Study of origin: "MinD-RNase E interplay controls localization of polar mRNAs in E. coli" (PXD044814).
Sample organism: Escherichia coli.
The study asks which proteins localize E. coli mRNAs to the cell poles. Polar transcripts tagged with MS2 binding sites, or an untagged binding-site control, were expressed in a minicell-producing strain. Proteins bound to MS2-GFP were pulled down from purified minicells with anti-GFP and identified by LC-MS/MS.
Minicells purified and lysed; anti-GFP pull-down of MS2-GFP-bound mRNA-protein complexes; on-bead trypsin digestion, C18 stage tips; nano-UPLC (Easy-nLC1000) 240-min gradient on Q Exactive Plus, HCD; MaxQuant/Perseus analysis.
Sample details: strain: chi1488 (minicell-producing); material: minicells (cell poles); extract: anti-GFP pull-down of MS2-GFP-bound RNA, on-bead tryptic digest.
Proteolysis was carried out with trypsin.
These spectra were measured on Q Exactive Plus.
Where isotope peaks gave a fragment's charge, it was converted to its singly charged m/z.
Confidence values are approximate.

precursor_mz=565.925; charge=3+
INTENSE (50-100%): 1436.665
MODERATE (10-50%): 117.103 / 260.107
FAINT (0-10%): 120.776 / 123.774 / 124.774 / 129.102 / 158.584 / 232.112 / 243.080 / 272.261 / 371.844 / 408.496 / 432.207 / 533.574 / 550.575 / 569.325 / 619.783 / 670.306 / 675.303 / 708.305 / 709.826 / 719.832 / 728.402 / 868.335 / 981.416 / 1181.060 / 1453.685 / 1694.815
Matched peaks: 1436.665 is y12, 260.107 is b2, 232.112 is a2, 868.335 is y7, 709.826 is y12-H2O^2, 708.305 is y6, 981.416 is y8, 619.783 is y10^2, 670.306 is y11^2, 569.325 is int(PTEKL)
Proposed peptide: VC[Carbamidomethyl]PTEKLC[Carbamidomethyl]QSGC[Carbamidomethyl]TR (0.90)
Modified residues: carbamidomethylation on C2, carbamidomethylation on C8 and carbamidomethylation on C12 | Formula: C66H114N22O24S3 | Monoisotopic mass: 1694.7538 Da | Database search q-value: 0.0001 | From protein: NAD-dependent dihydropyrimidine dehydrogenase subunit PreT (preT, Q8X645) | Position in protein: 76-89 | Organism: Escherichia coli | Order taken from the database: V1-C2, E5-K6, Q9-R14